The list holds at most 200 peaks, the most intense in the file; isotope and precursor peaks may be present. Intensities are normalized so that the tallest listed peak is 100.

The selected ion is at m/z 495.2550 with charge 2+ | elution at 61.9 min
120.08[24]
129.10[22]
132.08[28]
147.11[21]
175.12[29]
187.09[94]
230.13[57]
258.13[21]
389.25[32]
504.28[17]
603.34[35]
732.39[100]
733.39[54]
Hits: {"AWEVDTLR": 0.99}
Mods: none; Formula: C44H68N12O14; Calculated monoisotopic mass: 988.4978 Da; Matched intensity: 65%; Cleavages seen: 5 of 7; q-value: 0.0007; Precursor neutral mass: 988.495 Da; Order not shown by the fragments: A1-W2, T6-L7
Assigned peaks: 175.12 [y_1], 389.25 [y_3], 504.28 [y_4], 603.34 [y_5], 732.39 [y_6], 258.13 [b_2], 230.13 [a_2], 733.39 [y_6+i]

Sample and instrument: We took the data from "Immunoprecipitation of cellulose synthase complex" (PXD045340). The sample was taken from Arabidopsis thaliana. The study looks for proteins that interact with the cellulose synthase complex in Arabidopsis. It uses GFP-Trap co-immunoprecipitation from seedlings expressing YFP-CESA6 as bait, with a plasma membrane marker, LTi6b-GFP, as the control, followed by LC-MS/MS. Experimental condition: material: seedlings; genotype: expressing LTi6b-GFP; treatment: control bait LTi6b-GFP; time: 10 days old; extract: GFP-Trap immunoprecipitation, on-bead trypsin digest. Protein digestion was performed with trypsin. Data were collected with HCD fragmentation on Q Exactive.